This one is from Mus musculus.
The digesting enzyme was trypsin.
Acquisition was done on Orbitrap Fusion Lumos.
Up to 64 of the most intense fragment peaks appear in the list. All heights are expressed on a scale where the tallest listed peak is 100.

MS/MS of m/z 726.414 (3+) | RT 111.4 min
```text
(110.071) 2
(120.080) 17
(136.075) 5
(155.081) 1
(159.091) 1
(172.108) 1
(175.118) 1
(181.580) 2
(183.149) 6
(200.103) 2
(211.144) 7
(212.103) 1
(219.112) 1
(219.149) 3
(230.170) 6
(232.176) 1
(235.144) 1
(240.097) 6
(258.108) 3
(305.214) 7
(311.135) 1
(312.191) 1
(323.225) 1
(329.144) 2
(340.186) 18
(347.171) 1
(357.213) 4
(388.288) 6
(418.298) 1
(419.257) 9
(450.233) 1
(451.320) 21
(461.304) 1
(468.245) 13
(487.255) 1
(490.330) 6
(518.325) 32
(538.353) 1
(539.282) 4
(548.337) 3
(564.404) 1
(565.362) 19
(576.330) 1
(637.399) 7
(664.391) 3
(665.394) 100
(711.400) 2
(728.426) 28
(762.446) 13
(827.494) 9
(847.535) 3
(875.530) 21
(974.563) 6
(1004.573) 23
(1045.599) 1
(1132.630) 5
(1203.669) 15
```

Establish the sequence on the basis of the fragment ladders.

Precursor: m/z 726.414; charge: 3+; neutral mass: 2176.220 Da.

Beginning at water plus a proton (19.018), read the y ions from the C-terminus:
y1 451.320: +432.302 = K(+304.21)
y2 565.362: +114.042 = N
y3 728.426: +163.064 = Y
y4 827.494: +99.068 = V
y5 974.563: +147.069 = F
y6 1045.599: +71.036 = A
Step from the last y ion to MH+: 1131.63 = a gap, left open

b ladder (N-terminus first), start = proton (1.007):
b1 419.257: +418.250 = N with the terminal +304.21
b2 518.325: +99.068 = V
b3 665.394: +147.069 = F
b4 762.446: +97.052 = P
b5 875.530: +113.084 = L/I
b6 1004.573: +129.043 = E
b7 1132.630: +128.057 = Q
b8 1203.669: +71.039 = A

Matched to [+304.2071]-NVFPLEQAFVYNK[+304.2071], 2176.218 Da calc. The masses do not tell L from I, so that choice is not read from the ladders.

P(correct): 99%
Explained peaks:
- b3, 665.394
- b2, 518.325
- y3, 728.426
- b6, 1004.573
- b5, 875.530
- y1, 451.320
- y2, 565.362
- internal PLE, 340.186
- imm(F), 120.080
- b8, 1203.669
- internal PLEQ, 468.245
- b4, 762.446
- b1, 419.257
- y4, 827.494
- internal PL, 211.144
- intact tag, 305.214
- a3, 637.399
- internal PL-CO, 183.149
- y5, 974.563
- internal EQ-H2O, 240.097
- a2, 490.330
- imm(Y), 136.075
- b7, 1132.630
- internal PLEQA, 539.282
- y2-NH3, 548.337
- a5, 847.535
- internal EQ, 258.108
- internal QA, 200.103
- y3-NH3, 711.400
- internal EQA, 329.144
- y6, 1045.599
- internal QA-CO, 172.108
- internal EQA-H2O, 311.135
- internal AF, 219.112
- internal QAF, 347.171
- internal FPLE, 487.255